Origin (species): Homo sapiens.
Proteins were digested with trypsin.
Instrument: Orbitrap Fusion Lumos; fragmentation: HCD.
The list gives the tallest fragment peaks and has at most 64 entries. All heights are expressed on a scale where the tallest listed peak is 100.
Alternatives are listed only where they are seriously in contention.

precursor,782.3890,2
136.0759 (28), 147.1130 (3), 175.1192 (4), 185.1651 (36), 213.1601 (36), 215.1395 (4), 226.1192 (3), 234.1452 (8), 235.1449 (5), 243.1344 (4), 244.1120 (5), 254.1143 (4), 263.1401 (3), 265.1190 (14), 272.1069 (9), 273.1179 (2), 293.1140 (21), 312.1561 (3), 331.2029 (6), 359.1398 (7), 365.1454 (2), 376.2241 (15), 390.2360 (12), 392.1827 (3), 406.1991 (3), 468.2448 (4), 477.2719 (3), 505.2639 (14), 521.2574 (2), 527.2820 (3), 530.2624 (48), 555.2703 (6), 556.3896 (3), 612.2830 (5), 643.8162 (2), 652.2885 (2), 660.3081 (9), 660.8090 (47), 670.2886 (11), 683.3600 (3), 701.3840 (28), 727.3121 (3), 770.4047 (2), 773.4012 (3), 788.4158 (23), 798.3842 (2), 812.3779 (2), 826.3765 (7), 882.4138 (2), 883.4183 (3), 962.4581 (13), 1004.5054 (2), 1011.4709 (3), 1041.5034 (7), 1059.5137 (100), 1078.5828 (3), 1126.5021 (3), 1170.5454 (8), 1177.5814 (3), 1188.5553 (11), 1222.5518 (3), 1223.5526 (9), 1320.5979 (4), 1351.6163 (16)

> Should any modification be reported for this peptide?
Yes. The peptide carries the following: propionamide on C6.

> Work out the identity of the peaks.
y1 +K 147.1130, y2 +S 234.1452, y4 +GV 390.2360, y7 +PVD 701.3840, y8 +S 788.4158, y9 +C(+71.04) 962.4581, y10++ +P 530.2624, y11 +E 1188.5553, y12 +Y 1351.6163, b2 +LV 213.1601, b3 +Y 376.2241, b4 +E 505.2639, b9 1059.5137, y8-H2O 770.4047, y10-H2O++ 521.2574, y11-H2O 1170.5454, b9-H2O 1041.5034, a2 185.1651, a4 477.2719, int(VY-CO) 235.1449, int(PC(+71.04)-CO) 244.1120, int(VY) 263.1401, int(YE-CO) 265.1190, int(PC(+71.04)) 272.1069, int(YE) 293.1140, int(PVD) 312.1561, int(PC(+71.04)S) 359.1398, int(VYE) 392.1827, int(PVDGV) 468.2448, int(PC(+71.04)SPVD) 670.2886, imm. Y 136.0759

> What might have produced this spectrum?
LVYEPC(+71.04)SPVDGVSK 0.90